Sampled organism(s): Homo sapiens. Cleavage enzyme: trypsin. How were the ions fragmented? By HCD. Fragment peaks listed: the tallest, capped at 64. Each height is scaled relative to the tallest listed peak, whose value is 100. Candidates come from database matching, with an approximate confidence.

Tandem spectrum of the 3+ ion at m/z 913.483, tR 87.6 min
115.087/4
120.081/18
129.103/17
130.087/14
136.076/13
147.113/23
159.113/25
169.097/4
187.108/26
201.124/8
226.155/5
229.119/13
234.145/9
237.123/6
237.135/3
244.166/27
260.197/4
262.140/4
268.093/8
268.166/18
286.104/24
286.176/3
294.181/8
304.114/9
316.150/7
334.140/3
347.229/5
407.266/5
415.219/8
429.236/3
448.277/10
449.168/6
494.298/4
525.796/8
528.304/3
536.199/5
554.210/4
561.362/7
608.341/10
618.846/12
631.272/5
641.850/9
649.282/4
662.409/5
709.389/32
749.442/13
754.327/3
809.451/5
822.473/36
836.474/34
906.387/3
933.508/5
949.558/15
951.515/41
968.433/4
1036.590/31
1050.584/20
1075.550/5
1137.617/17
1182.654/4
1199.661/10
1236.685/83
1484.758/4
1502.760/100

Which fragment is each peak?
  120.081 imm F
  129.103 y1-18
  130.087 y1-17
  136.076 imm Y
  147.113 y1
  159.113 int VS-28
  169.097 int VS-18
  187.108 int VS
  201.124 b2
  229.119 int VE
  268.166 int VSV-18
  286.176 int VSV
  294.181 y2
  316.150 int SVE
  407.266 y3
  415.219 int VSVE
  429.236 int SVEL
  494.298 y4
  525.796 y9^2
  608.341 y5
  618.846 y11^2
  709.389 y6
  822.473 y7
  933.508 y8-18
  951.515 y8
  1050.584 y9
  1137.617 y10
  1236.685 y11
  1484.758 b12-18
  1502.760 b12

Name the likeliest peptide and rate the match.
{"ISEDKNPDYRKRVSVELTNSLFK": "90%"}

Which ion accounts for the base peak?
The peak at m/z 1502.760 is the ion b12, which here means the first 12 residues (ISEDKNPDYRKR), charge 1+.

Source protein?
Junction plakoglobin (JUP, P14923), residues 652 to 674.

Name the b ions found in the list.
b2 and b12.

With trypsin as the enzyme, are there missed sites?
Missed after K5, R10, K11 and R12; count 4.